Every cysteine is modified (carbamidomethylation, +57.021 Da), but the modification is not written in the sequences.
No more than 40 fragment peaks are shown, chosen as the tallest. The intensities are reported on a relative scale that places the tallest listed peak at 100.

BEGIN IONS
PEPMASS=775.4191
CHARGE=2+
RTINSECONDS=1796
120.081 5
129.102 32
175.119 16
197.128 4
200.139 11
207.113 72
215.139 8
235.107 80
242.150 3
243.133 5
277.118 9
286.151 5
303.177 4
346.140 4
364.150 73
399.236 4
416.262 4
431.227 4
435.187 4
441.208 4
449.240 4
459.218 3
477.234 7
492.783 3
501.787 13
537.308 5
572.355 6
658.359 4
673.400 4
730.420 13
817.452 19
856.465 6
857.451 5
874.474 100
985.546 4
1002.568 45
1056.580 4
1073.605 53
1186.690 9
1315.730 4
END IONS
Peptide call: SFEIAKGSGTGVLQR (confidence 0.99)
Mods: none
Mass error: -1.5 ppm
Share of listed intensity explained: 92%
Cleavages seen: 12 of 14
Order not shown by the fragments: S1-F2, G11-V12
Ion assignments: 120.08 (Imm-F), 175.12 (y1), 200.14 (int(AK)), 207.11 (a2), 215.14 (int(EI-CO)), 235.11 (b2), 242.15 (int(LQ)), 243.13 (int(EI)), 277.12 (int(FE)), 286.15 (y2-NH3), 303.18 (y2), 346.14 (b3-H2O), 364.15 (b3), 399.24 (y3-NH3), 416.26 (y3), 449.24 (a4), 477.23 (b4), 492.78 (y10-H2O 2+), 501.79 (y10 2+), 537.31 (y11 2+), 572.36 (y5), 673.40 (y6), 730.42 (y7), 817.45 (y8), 856.47 (y9-H2O), 857.45 (y9-NH3), 874.47 (y9), 985.55 (y10-NH3), 1002.57 (y10), 1056.58 (y11-NH3), 1073.61 (y11), 1186.69 (y12), 1315.73 (y13)

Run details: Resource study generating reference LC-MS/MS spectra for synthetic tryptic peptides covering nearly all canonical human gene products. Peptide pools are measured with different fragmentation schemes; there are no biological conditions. Frag. method: HCD. Source: synthetic peptides.